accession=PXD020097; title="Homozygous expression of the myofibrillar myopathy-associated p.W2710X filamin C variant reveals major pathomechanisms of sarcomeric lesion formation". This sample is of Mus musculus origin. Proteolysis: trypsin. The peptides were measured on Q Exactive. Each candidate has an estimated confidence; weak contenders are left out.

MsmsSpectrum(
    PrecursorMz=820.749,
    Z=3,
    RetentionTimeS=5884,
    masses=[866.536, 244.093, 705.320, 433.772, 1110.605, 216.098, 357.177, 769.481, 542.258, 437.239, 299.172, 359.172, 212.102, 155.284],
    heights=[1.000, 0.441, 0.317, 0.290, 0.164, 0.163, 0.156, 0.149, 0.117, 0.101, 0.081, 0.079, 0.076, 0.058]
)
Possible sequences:
- (+57.02)-DALANYPNFTSVEDPPEIVLAK	low, 40%
Precursor neutral mass: 2459.225 Da
Annotation: 212.102 PN internal | 216.098 a_2 | 244.093 b_2 | 299.172 LAN internal | 357.177 b_3 | 359.172 PNF internal | 433.772 y_8^2 | 437.239 PPEI internal | 542.258 b_5 | 705.320 b_6 | 769.481 y_7 | 866.536 y_8 | 1110.605 y_10